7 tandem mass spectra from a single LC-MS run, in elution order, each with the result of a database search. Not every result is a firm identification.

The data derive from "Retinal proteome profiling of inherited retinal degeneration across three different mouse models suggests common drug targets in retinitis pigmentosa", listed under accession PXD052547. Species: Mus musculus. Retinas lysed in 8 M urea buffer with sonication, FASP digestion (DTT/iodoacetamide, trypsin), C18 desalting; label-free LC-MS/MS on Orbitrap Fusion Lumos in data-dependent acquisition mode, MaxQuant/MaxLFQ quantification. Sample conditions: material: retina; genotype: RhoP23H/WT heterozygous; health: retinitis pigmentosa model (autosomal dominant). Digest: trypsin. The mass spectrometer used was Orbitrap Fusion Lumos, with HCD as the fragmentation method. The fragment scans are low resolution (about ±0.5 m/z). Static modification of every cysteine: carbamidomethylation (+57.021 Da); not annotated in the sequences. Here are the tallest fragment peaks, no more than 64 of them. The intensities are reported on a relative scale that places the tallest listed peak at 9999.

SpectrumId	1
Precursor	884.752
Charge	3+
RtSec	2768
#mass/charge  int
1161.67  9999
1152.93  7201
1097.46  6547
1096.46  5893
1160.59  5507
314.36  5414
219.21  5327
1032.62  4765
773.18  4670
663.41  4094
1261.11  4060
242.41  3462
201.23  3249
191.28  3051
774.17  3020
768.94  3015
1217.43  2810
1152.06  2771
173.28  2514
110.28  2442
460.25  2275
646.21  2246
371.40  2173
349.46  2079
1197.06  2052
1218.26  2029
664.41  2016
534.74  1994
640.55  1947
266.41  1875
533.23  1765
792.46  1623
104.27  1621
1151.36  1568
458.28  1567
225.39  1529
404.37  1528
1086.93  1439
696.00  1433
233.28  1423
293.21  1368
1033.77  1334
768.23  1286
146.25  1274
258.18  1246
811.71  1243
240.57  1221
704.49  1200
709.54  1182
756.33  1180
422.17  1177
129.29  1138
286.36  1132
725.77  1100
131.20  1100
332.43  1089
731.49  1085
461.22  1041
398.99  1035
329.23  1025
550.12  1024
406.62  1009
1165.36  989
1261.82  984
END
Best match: MSIQEYELIHQ(deam)DKEDESCLRK (low); alternatively MSIQEYELIHQDKEDESCLRK via the M+1 peak (very low); alternatively MSIQ(deam)EYELIHQDKEDESCLRK (very low)
Annotation for the first candidate:
191.28,a(2)
219.21,b(2)
332.43,y(5)²⁺ or b(3)
460.25,b(4)
640.55,y(10)²⁺
663.41,y(5)
664.41,y(5) isotope
696.00,y(11)-H2O²⁺
773.18,y(12)²⁺
792.46,y(6)
1032.62,y(16)²⁺
1097.46,y(17)²⁺
1261.11,y(20)²⁺

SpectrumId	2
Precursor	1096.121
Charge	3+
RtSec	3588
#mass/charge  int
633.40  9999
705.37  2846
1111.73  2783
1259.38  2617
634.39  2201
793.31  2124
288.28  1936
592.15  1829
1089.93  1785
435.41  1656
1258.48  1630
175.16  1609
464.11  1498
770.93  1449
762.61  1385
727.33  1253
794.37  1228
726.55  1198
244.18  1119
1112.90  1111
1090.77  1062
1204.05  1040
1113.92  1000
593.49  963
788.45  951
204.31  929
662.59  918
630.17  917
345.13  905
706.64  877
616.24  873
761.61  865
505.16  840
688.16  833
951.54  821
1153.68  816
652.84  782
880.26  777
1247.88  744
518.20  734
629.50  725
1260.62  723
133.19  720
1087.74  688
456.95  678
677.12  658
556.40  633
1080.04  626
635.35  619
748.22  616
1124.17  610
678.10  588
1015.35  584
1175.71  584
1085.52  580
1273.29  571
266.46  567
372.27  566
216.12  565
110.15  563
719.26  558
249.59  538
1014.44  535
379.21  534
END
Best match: YYHQLTEGCGNEACTNEFCASCPTFLR via the M+1 peak (low); alternatively YYHQLTEGCGN(deam)EACTNEFCASCPTFLR (very low); alternatively YYHQLTEGCGNEACTN(deam)EFCASCPTFLR (very low)
Annotation for the first candidate:
110.15,immonium H
175.16,y(1)
288.28,y(2)
435.41,y(3)
464.11,b(3)
518.20,y(4)-H2O
556.40,y(9)²⁺
592.15,b(4)
633.40,y(5)
634.39,y(5) isotope
662.59,b(11)²⁺
705.37,b(5)
762.61,b(13)²⁺
788.45,b(6)-H2O
793.31,y(6)
794.37,y(6) isotope
951.54,y(8)
1014.44,b(17)²⁺
1089.93,prec-H2O³⁺
1111.73,y(9)
1112.90,y(9) isotope
1258.48,y(10)

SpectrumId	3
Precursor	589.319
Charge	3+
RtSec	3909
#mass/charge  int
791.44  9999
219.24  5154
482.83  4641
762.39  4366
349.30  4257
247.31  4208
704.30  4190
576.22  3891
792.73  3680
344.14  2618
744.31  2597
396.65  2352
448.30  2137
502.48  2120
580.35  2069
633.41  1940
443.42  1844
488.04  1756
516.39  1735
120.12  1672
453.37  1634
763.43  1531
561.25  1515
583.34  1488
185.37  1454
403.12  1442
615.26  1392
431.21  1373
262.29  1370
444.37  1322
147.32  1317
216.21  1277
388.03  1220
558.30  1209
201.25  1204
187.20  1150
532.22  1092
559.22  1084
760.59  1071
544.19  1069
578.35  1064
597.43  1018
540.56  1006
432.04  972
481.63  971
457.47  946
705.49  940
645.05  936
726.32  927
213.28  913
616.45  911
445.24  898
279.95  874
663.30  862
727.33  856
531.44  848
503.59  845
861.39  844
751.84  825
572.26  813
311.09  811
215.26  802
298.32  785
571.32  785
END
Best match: VFLTTAEVISQQVSDK via the M+1 peak (high)
Annotation:
120.12,immonium F
147.32,y(1)
219.24,a(2)
247.31,b(2)
262.29,y(2)
349.30,y(3)
431.21,b(8)²⁺ or y(4)-NH3
448.30,y(4)
488.04,b(9)²⁺
502.48,y(9)²⁺
531.44,b(10)²⁺
576.22,y(5)
583.34,prec-H2O³⁺
633.41,b(6)
704.30,y(6)
705.49,y(6) isotope
762.39,b(7)
763.43,b(7) isotope
791.44,y(7)
861.39,b(8)

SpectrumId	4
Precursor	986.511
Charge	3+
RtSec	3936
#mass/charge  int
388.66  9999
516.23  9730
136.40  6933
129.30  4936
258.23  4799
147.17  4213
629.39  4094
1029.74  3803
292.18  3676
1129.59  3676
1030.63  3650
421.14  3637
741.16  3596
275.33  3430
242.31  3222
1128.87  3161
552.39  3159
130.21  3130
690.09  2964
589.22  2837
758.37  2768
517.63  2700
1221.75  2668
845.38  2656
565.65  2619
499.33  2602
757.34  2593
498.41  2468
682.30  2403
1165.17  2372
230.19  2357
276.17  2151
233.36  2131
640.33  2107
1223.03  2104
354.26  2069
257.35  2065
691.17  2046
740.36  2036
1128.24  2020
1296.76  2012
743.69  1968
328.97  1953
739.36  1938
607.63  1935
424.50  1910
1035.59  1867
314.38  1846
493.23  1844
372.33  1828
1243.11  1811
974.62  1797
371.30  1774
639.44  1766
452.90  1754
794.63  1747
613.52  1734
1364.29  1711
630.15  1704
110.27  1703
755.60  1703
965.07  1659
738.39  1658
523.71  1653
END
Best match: FKAELTNSGSPYYQELVGQSQ(deam)LQLQK (low); alternatively FKAELTNSGSPYYQELVGQSQLQLQK via the M+1 peak (very low); alternatively FKAELTNSGSPYYQELVGQ(deam)SQLQLQK (very low)
Annotation for the first candidate:
147.17,y(1)
258.23,b(2)-H2O or y(2)-NH3
275.33,y(2)
499.33,y(4)-NH3
516.23,y(4)
589.22,b(5)
629.39,y(5)
740.36,y(6)-H2O
758.37,y(6)
845.38,y(7)
1035.59,b(10)
1129.59,y(10)
1165.17,b(21)²⁺
1221.75,b(22)²⁺

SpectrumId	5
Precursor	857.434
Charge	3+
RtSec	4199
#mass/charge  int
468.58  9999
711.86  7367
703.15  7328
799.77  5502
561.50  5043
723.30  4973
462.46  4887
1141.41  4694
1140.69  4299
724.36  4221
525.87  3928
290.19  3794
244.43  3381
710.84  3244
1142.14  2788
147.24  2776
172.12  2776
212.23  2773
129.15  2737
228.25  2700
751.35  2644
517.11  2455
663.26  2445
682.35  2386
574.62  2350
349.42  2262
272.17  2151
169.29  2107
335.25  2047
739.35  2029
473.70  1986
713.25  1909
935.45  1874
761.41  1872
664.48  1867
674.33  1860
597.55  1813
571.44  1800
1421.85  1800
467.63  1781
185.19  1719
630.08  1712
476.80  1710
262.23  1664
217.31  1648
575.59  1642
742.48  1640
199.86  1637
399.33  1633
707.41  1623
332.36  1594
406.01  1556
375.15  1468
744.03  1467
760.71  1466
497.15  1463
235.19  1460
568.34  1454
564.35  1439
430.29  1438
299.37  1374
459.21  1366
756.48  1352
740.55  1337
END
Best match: ECPSRPPQPVPNSSSLLGSLFGSR via the M+1 peak (low); alternatively ECPSRPPQPVPN(deam)SSSLLGSLFGSR (very low)
Annotation for the first candidate:
262.23,y(2)
272.17,b(2)-H2O
290.19,b(2) or y(5)²⁺
476.80,b(8)²⁺
630.08,b(5)
663.26,y(13)²⁺
711.86,y(14)²⁺
723.30,y(7)
935.45,b(8)-NH3
1140.69,y(22)²⁺
1421.85,y(14)

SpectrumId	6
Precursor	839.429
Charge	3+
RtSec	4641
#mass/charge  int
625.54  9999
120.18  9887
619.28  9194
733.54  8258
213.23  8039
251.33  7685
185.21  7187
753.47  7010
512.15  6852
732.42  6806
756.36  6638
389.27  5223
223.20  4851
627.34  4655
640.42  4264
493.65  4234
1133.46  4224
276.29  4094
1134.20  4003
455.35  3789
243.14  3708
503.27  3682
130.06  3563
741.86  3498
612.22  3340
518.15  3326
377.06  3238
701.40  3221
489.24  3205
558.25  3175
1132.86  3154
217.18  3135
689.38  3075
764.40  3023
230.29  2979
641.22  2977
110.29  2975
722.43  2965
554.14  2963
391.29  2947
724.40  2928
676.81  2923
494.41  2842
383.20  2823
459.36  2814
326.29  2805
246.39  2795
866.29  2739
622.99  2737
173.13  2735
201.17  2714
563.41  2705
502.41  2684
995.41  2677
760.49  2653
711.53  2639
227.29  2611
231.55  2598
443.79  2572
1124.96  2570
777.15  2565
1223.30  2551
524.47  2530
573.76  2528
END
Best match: HLNYVEFTQFLQ(deam)ELQLEHAR (low); alternatively HLNYVEFTQFLQELQLEHAR via the M+1 peak (low); alternatively HLNYVEFTQ(deam)FLQELQLEHAR (very low)
Annotation for the first candidate:
120.18,immonium F
223.20,a(2)
246.39,y(2)
251.33,b(2)
383.20,y(3)
512.15,y(4)
619.28,y(10)²⁺
625.54,y(5)
627.34,b(5)
640.42,b(10)²⁺
753.47,y(6)
756.36,b(6) or y(18)³⁺
866.29,y(7)
995.41,y(8) or y(16)²⁺
1133.46,y(18)²⁺

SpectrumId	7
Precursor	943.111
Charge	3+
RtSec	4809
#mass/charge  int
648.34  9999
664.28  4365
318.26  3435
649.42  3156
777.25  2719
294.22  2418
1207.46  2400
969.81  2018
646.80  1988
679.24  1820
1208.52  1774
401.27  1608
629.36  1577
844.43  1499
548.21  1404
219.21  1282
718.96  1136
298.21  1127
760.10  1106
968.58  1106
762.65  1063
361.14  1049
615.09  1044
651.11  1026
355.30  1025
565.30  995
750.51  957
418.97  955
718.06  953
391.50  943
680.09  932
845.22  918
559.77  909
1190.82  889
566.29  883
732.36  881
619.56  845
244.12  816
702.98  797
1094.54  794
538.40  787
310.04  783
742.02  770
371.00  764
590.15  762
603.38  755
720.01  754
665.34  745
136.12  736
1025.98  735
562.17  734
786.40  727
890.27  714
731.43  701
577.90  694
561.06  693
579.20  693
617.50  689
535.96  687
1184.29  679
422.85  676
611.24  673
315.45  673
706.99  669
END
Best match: SSEM(ox)NVLIPTEGGDFNEFPVPEQFK (high)
Annotation:
294.22,y(2)
422.85,y(7)²⁺
548.21,b(5)-NH3
565.30,b(5)
648.34,y(5)
649.42,y(5) isotope
664.28,b(6)
665.34,b(6) isotope
777.25,b(7) or y(13)²⁺
844.43,y(7)
969.81,y(17)²⁺
1025.98,y(18)²⁺